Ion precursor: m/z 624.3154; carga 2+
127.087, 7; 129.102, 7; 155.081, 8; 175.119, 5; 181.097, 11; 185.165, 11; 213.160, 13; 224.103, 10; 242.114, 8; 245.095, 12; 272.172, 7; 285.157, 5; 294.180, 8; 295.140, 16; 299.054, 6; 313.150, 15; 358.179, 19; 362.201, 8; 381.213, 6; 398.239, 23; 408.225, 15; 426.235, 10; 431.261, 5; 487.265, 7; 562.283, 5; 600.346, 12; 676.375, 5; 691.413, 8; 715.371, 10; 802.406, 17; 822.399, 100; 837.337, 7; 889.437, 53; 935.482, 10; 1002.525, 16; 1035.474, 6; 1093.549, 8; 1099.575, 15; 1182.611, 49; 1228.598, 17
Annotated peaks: 362.201 y3, 562.283 y5, 822.399 y7, 935.482 y8, 1093.549 y10, 155.081 b2, 242.114 b3, 313.150 b4, 426.235 b5, 129.102 y1-H2O, 224.103 b3-H2O, 295.140 b4-H2O, 408.225 b5-H2O, 127.087 a2, 285.157 a4, 398.239 a5
Interpretation: GPSALPYAENTK (prob. 99%)
Modifications: none
Chemical formula: C55H86N14O19
Theoretical neutral mass: 1246.6194 Da
Intensity explained: 44%
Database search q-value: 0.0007
Organism: Arabidopsis thaliana

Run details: The sample was sourced from Arabidopsis thaliana. Enzyme used for proteolysis: trypsin. Instrument of acquisition: Q Exactive HF. Fragment m/z values are singly charged equivalents where a charge could be assigned, and as recorded otherwise.